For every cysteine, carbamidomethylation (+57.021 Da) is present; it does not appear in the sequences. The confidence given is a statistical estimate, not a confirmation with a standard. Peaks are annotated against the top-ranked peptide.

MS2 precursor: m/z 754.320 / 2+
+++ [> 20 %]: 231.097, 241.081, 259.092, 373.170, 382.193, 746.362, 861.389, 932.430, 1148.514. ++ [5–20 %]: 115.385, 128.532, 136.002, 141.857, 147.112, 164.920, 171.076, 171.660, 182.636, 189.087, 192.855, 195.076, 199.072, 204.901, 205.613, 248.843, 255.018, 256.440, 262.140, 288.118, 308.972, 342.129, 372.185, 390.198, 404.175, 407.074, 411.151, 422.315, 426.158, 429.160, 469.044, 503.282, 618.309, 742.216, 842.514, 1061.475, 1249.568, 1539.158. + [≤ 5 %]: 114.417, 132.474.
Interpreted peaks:
- 147.112: y1
- 262.140: y2
- 390.198: y3
- 503.282: y4
- 618.309: y5
- 746.362: y6
- 861.389: y7
- 932.430: y8
- 1061.475: y9
- 1148.514: y10
- 259.092: b2
- 372.185: y3-H2O
- 373.170: y3-NH3
- 241.081: b2-H2O
- 342.129: b3-H2O
- 429.160: b4-H2O
- 231.097: a2
- 171.076: int(TS-H2O)
- 189.087: int(TS)
- 288.118: int(SQ[Deamidated]A)
Best match: EETSQ[Deamidated]ADQDIQDK
Confidence in the match: very strong
Could also be: none found
Chemical formula: C59H94N16O30 | Intensity explained: 63% | Backbone bonds with an ion: 11 of 12 | Source protein: Ephexin-1 (NGEF, Q8N5V2) | Residues: 39-51 | Protein's organism: Homo sapiens | Observed mass: 1506.625 Da | Stretches of unproven order: none

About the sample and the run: Taxonomy: Homo sapiens. Proteins were cut into peptides with trypsin. Fragmentation method: HCD.